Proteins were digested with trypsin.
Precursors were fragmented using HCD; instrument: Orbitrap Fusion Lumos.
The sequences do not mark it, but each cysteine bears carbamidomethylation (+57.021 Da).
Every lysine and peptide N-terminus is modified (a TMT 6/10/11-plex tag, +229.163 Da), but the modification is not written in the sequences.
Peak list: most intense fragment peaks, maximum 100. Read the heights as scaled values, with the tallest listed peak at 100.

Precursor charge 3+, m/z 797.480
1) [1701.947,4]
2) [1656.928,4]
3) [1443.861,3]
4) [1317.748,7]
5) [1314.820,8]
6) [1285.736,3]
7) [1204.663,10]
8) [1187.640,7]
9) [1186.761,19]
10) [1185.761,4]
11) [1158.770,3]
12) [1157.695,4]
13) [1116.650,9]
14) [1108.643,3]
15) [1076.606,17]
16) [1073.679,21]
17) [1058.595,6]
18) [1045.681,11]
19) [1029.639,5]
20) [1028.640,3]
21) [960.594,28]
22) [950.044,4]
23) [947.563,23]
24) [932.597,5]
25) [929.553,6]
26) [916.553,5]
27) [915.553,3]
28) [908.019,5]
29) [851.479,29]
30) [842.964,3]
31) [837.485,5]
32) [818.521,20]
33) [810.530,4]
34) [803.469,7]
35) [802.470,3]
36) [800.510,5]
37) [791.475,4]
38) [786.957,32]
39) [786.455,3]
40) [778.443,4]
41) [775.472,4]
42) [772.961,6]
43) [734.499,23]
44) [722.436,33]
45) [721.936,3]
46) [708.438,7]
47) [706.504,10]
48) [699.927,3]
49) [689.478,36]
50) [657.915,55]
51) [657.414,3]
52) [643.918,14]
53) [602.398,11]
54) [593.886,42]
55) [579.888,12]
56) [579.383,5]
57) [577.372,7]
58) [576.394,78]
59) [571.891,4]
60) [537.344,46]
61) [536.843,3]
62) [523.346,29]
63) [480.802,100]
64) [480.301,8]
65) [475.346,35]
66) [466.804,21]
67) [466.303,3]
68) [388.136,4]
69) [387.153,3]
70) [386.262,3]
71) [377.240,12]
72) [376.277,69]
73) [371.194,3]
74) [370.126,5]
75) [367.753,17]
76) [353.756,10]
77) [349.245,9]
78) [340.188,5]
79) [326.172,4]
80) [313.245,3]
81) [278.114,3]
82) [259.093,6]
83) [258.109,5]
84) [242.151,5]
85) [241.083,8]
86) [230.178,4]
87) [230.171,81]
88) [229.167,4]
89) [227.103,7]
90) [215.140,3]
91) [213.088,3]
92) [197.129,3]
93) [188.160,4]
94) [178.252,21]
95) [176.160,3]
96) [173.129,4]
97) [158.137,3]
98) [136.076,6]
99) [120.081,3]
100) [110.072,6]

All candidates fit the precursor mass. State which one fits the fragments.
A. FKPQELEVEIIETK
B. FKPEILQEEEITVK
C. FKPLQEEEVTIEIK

Which one? B, FKPEILQEEEITVK.

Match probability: 99%
Matched peaks:
ion	m/z
b4++	480.802
intact tag	230.171
y3+	576.394
y1+	376.277
b7++	657.915
b5++	537.344
b6++	593.886
y4+	689.478
y2+	475.346
b8++	722.436
b9++	786.957
b10++	851.479
b4+	960.594
b2+	734.499
y6+	947.563
b5+	1073.679
y5+	818.521
b6+	1186.761
b2++	367.753
y7+	1076.606
b1+	377.240
a5+	1045.681
a2+	706.504
y8+	1204.663
a1+	349.245
internal EE-H2O	241.083
b7+	1314.820
y8-NH3+	1187.640
y9+	1317.748
internal PE	227.103
y7-H2O+	1058.595
internal EE	259.093
y6-H2O+	929.553
y5-H2O+	800.510
a4+	932.597
internal EEE-H2O	370.126
b11++	908.019
internal PEI	340.188
internal QE	258.109
internal LQ	242.151
y12+	1656.928
internal EEE	388.136
b10+	1701.947
precursor-H2O+++	791.475
b9-NH3++	778.443
internal LQE	371.194
internal IT	215.140
internal IT-H2O	197.129
b10-NH3++	842.964
b8+	1443.861
internal QEE	387.153
a6+	1158.770
imm(F)	120.081